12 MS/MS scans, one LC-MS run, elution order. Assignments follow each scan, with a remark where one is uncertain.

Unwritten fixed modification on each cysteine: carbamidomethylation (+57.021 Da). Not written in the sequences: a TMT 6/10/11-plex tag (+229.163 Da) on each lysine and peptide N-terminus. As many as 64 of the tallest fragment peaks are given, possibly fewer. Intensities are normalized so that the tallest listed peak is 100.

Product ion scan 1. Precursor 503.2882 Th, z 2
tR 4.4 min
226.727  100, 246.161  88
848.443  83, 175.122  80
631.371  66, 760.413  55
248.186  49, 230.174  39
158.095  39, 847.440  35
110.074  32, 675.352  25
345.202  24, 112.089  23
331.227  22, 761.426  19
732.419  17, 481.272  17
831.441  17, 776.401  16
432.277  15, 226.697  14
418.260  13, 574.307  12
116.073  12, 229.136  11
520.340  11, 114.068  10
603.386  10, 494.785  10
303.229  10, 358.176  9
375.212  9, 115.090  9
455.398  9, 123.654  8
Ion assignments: none
Plausible peptides: unassigned

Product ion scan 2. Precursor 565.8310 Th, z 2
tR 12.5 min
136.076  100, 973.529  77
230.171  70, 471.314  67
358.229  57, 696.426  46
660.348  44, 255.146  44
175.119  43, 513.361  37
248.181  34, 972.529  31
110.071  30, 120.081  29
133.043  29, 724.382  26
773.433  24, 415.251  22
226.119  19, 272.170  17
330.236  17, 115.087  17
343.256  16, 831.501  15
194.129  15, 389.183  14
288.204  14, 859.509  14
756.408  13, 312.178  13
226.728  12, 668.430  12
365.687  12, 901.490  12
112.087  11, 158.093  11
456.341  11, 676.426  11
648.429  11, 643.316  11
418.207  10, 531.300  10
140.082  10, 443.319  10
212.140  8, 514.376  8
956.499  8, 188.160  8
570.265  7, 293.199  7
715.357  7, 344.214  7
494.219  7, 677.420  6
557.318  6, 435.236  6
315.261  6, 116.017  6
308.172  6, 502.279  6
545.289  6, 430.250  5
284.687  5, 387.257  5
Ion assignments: immonium Y (136.076), intact tag (230.171), b2 (471.314), b1 (358.229), b4 (696.426), y5 (660.348), y2-NH3 (255.146), y1 (175.119), y6 (773.433), int PQ (226.119), y2 (272.170), a1 (330.236), int PQY (389.183), y6-NH3 (756.408), a4 (668.430), immonium R-NH3 (112.087), y1-NH3 (158.093), y5-NH3 (643.316), y3-NH3 (418.207), a2 (443.319), prec-NH3++ (557.318), y3 (435.236), y4-H2O (545.289)
Plausible peptides: {"QLPQYPR": "very likely, 85%", "none of these": "long shot, 15%"}
Elemental formula: C49[13C]4H84N13[15N]O13
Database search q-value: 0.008

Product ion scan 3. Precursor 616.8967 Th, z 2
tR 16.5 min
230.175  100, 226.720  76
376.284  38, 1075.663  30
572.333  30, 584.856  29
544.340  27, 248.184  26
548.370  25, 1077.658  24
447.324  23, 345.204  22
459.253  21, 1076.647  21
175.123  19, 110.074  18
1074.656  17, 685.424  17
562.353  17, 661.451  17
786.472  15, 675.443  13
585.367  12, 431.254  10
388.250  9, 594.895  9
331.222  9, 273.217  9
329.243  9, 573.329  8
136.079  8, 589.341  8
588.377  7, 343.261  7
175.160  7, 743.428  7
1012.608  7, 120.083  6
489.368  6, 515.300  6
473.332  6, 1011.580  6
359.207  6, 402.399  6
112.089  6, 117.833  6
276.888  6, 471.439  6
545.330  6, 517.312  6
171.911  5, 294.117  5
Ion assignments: intact tag (230.175), y1 (376.284), b3 (572.333), a3 (544.340), y3 (548.370), y2 (447.324), b1 (345.204), b2 (459.253), b4 (685.424), y4 (661.451), b5 (786.472), a2 (431.254), b3 isotope (573.329)
Plausible peptides: {"DNIITAK": "very likely, 95%"}
Elemental formula: C49[13C]8H99N11[15N]2O16
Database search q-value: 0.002

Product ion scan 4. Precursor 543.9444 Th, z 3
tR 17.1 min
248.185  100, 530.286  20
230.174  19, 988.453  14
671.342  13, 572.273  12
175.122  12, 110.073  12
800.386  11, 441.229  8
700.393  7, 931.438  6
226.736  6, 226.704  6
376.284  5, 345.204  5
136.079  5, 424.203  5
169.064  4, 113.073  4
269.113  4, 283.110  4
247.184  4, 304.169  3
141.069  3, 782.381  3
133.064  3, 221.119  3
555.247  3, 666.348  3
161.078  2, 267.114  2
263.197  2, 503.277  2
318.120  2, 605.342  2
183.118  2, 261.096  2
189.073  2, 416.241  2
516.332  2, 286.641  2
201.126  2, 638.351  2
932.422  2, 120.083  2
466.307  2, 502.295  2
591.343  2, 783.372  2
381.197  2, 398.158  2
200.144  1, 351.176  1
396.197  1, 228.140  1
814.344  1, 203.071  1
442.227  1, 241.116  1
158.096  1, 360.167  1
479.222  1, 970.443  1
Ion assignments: none
Plausible peptides: unidentified

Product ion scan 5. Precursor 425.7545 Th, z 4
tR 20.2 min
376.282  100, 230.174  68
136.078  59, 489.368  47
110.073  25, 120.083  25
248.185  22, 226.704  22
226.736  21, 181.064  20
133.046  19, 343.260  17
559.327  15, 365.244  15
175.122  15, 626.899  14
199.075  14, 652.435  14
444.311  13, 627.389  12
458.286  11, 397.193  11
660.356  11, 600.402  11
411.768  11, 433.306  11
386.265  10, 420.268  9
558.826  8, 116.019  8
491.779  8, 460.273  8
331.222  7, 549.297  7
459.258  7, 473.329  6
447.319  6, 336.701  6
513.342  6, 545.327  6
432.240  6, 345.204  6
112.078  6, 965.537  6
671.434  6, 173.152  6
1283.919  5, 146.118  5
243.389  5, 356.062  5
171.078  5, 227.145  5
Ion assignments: none
Plausible peptides: no peptide assigned

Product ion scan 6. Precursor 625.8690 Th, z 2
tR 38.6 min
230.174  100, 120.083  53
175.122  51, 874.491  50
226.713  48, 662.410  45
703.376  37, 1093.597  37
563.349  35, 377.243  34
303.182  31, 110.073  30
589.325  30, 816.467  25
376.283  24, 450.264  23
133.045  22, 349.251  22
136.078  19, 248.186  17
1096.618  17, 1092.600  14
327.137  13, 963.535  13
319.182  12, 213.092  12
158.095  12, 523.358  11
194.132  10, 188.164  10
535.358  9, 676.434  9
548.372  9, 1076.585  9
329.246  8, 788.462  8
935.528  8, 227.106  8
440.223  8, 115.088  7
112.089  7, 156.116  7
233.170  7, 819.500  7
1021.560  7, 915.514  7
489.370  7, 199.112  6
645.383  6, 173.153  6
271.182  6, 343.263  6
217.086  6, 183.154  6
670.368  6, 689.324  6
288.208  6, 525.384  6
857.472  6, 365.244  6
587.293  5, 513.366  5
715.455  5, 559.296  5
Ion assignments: intact tag (230.174), immonium F (120.083), y1 (175.122), y7 (874.491), y5 (662.410), b4 (703.376), b1 (377.243), b3 (589.325), b5 (816.467), a1 (349.251), int PDN (327.137), b6 (963.535), y1-NH3 (158.095), y4 (548.372), b7 (1076.585), a5 (788.462), a6 (935.528), int PDNL (440.223), immonium R-NH3 (112.089), y5-NH3 (645.383), y2-NH3 (271.182), y2 (288.208), y7-NH3 (857.472), int PDNLF (587.293)
Plausible peptides: {"FPDNLFLR": "very likely, 90%"}
Elemental formula: C57[13C]4H92N13[15N]O14
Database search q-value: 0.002

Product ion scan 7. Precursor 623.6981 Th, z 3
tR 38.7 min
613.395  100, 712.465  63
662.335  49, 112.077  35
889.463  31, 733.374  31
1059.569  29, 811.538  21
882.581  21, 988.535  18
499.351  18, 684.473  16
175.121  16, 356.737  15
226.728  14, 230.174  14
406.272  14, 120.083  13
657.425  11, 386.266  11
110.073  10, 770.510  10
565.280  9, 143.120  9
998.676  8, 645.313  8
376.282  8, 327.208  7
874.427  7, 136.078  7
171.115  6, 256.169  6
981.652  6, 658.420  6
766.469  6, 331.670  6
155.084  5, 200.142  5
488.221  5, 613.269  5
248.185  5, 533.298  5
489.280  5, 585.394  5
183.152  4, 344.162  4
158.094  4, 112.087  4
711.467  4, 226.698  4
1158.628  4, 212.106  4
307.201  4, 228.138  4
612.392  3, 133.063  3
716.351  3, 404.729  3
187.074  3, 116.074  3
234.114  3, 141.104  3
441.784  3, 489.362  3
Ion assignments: b3 (613.395), b4 (712.465), b5 (811.538), b2 (499.351), a4 (684.473), y1 (175.121), b4++ (356.737), intact tag (230.174), b5++ (406.272), a3 (585.394), y1-NH3 (158.094), immonium R-NH3 (112.087), b3++ (307.201)
Plausible peptides: {"IRNVVPATEEEARR": "toss-up, 50%", "none of these": "toss-up, 50%"}

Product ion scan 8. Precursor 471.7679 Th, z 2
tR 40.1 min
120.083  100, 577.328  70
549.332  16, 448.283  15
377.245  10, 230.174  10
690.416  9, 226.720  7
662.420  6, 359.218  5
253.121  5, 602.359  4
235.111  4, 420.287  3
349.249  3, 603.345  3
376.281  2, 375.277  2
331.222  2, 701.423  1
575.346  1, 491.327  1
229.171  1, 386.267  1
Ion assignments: none
Plausible peptides: unassigned

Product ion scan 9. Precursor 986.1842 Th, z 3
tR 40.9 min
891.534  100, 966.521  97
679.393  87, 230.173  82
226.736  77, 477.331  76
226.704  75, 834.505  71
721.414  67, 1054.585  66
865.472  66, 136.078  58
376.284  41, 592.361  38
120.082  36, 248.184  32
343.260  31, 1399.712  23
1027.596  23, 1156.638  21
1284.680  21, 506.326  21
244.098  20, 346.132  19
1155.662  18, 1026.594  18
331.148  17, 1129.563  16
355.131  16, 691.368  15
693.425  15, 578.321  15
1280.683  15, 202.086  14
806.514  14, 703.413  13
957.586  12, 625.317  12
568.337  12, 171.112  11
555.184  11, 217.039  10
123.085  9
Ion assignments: none
Plausible peptides: none found
Some peaks fit a peptide that may have been co-isolated: IYSQLGYTEDQFNSITWSDTK/3 at m/z 985.52, with y2 (477.331), b2 (506.326), b4 (721.414), y5 (865.472), y6 (966.521), b7 (1054.585), y9 (1280.683), b9 (1284.680), b10 (1399.712)

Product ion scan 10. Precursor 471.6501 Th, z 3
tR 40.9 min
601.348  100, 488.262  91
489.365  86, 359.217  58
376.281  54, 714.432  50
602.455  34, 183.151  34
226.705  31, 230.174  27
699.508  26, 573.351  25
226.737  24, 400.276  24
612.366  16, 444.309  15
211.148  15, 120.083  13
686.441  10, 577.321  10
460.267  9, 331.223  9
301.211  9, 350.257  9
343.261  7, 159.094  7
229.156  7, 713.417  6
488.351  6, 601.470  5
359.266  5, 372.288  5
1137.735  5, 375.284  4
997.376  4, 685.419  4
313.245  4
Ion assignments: b3 (601.348), b2 (488.262), y2 (489.365), b1 (359.217), y1 (376.281), b4 (714.432), y3 (602.455), int LP-CO (183.151), intact tag (230.174), y4 (699.508), a3 (573.351), int LP (211.148), a4 (686.441), a2 (460.267), a1 (331.223), y4++ (350.257)
Plausible peptides: {"EELLPLLK": "toss-up, 50%", "EELLPILK": "toss-up, 50%"}
The sequence fits with Ile and with Leu.

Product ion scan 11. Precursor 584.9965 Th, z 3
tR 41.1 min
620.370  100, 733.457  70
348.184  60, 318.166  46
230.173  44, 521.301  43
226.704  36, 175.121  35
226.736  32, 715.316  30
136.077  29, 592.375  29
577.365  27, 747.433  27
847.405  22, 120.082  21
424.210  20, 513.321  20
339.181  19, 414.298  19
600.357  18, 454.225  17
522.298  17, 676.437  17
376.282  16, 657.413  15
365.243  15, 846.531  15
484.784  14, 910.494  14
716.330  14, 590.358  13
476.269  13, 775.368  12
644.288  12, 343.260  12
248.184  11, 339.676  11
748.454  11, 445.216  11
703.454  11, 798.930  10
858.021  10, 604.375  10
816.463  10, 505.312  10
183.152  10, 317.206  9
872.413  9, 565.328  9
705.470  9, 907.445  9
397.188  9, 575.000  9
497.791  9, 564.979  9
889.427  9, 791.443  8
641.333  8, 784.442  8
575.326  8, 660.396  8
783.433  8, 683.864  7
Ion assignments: none
Plausible peptides: unassigned

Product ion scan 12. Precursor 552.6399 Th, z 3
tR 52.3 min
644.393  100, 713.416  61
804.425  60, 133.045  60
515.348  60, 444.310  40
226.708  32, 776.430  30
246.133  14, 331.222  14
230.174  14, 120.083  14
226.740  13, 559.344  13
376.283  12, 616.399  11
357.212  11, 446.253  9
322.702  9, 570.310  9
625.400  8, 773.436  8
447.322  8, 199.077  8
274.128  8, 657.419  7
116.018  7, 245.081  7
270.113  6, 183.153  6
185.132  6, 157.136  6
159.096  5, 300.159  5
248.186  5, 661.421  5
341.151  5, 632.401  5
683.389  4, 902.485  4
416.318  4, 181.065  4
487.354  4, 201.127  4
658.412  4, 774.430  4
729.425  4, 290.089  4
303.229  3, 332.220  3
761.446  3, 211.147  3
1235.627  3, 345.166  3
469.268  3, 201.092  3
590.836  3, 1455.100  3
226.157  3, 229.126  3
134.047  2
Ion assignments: b1 (331.222), intact tag (230.174), immonium F (120.083), b3 (559.344), b2 (446.253), y4 (570.310), b5 (773.436), y5 (683.389), b6 (902.485), b4 (658.412), b5 isotope (774.430), a1 (303.229), b1 isotope (332.220), y3 (469.268)
Plausible peptides: {"TDIVDEAITFFR": "very likely, 90%"}
Elemental formula: C73[13C]4H119N16[15N]O23
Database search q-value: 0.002

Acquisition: Biological source: Arabidopsis thaliana. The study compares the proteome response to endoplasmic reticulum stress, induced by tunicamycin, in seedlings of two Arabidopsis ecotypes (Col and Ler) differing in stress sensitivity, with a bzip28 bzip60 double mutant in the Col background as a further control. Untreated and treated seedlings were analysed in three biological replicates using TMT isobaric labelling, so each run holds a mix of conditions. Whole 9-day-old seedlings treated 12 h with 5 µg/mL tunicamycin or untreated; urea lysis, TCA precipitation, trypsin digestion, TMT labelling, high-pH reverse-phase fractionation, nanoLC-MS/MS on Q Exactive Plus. Experimental condition: material: whole seedlings. Proteolysis: trypsin. Frag. method: HCD.